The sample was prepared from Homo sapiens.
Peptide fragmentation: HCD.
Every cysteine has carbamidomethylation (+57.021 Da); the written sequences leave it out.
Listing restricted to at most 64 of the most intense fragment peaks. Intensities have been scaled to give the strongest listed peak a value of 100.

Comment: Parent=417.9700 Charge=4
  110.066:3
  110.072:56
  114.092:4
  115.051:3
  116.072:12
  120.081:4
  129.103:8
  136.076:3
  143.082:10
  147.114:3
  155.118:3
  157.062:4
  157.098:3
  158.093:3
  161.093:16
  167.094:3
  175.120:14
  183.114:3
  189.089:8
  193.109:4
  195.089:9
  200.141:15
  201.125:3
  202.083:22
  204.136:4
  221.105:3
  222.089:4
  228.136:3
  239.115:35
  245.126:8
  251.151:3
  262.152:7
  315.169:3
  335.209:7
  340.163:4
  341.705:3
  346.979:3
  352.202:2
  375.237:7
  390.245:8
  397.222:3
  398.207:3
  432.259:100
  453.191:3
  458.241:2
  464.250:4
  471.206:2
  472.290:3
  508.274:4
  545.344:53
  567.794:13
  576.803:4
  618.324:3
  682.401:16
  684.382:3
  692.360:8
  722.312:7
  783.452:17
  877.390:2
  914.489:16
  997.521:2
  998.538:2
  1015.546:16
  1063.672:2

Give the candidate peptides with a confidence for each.
TSNLTHTMTHLGISR
Match confidence: firm, 99%
Lower-ranked matches: none in contention

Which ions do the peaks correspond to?
110.072 [imm(H)] | 158.093 [y1-17] | 161.093 [a2] | 175.120 [y1] | 183.114 [IS-18 internal] | 189.089 [b2] | 201.125 [IS internal] | 202.083 [SN internal] | 221.105 [TH-18 internal] | 228.136 [y6^3] | 239.115 [TH internal] | 245.126 [y2-17] | 251.151 [HL internal] | 262.152 [y2] | 315.169 [SNL internal] | 340.163 [THT internal] | 341.705 [y6^2] | 352.202 [LTH internal] | 375.237 [y3] | 398.207 [b4-18] | 432.259 [y4] | 471.206 [THTM internal] | 508.274 [y9^2] | 545.344 [y5] | 567.794 [y10-18^2] | 576.803 [y10^2] | 618.324 [y11-18^2] | 682.401 [y6] | 783.452 [y7] | 914.489 [y8] | 997.521 [y9-18] | 1015.546 [y9]

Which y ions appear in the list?
y1, y2, y3, y4, y5, y6, y7, y8, y9 and y10.

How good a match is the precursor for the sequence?
The expected m/z is 417.9676, making the error +5.7 ppm.

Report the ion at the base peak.
m/z 432.259 is labelled y4, which refers to the last 4 residues (GISR), charge 1+.